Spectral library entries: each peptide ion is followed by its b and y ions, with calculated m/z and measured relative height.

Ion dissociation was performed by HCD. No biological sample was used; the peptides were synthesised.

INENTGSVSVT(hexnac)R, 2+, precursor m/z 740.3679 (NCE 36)
175.119	360	y1
228.134	739	b2
357.177	230	b3
471.220	40	b4
479.246	90	y2
572.267	30	b5
578.314	80	y3
665.346	420	y4
764.415	240	y5
851.447	210	y6
908.468	999	y7
1009.516	619	y8
1123.559	599	y9
1252.602	450	y10
1366.645	60	y11

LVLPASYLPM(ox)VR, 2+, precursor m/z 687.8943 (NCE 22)
213.160	210	b2
326.244	170	b3
494.334	20	b5
518.276	110	y4
525.276	999	y9²⁺
581.366	20	b6
581.818	450	y10²⁺
631.360	40	y5
744.429	30	b7
794.423	40	y6
857.513	30	b8
881.455	50	y7
952.492	20	y8
1049.545	340	y9
1162.629	30	y10

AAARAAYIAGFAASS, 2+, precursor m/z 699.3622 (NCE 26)
106.050	40	y1
143.081	30	b2
193.082	340	y2
264.119	100	y3
335.156	110	y4
370.220	30	b4
394.724	30	b8²⁺
430.243	110	b9²⁺
441.257	20	b5
458.754	380	b10²⁺
512.294	120	b6
532.288	989	b11²⁺
539.246	40	y6
567.806	999	b12²⁺
603.325	290	b13²⁺
610.283	110	y7
646.841	180	b14²⁺
675.357	160	b7
723.367	30	y8
788.441	370	b8
859.478	380	b9
886.430	30	y9
916.500	729	b10
1063.568	420	b11
1134.605	380	b12
1205.643	240	b13

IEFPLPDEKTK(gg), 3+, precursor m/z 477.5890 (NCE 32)
243.134	719	b2
261.156	80	y1
310.174	20	y4²⁺
362.203	150	y2
390.202	160	b3
416.214	460	y6²⁺
472.756	30	y7²⁺
487.255	140	b4
490.298	100	y3
521.282	60	y8²⁺
594.817	90	y9²⁺
600.339	30	b5
619.341	250	y4
734.368	200	y5
831.421	999	y6
944.505	100	y7
1041.557	40	y8

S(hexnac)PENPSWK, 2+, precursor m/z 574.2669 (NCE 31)
147.113	200	y1
333.192	90	y2
429.211	599	y7²⁺
517.277	999	y4
631.320	440	y5
760.362	360	y6
857.415	80	y7

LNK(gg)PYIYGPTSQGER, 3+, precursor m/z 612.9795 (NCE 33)
175.119	400	y1
181.095	60	y3²⁺
228.134	280	b2
361.183	200	y3
387.691	470	y7²⁺
416.201	80	y8²⁺
422.240	30	b6²⁺
470.272	280	b3
489.242	170	y4
497.733	30	y9²⁺
576.274	549	y5
580.809	40	b9²⁺
677.321	450	y6
684.333	40	y12²⁺
730.388	240	b5
774.374	769	y7
805.402	90	y13²⁺
831.396	999	y8
843.472	280	b6
994.459	430	y9
1063.557	70	b8
1107.543	60	y10
1367.659	40	y12

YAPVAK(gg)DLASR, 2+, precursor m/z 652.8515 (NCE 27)
235.108	40	b2
262.151	10	y2
332.160	10	b3
333.188	10	y3
431.229	10	b4
446.272	20	y4
535.801	999	y9²⁺
561.299	30	y5
571.320	60	y10²⁺
803.437	40	y6
874.474	110	y7
973.543	30	y8
1070.595	120	y9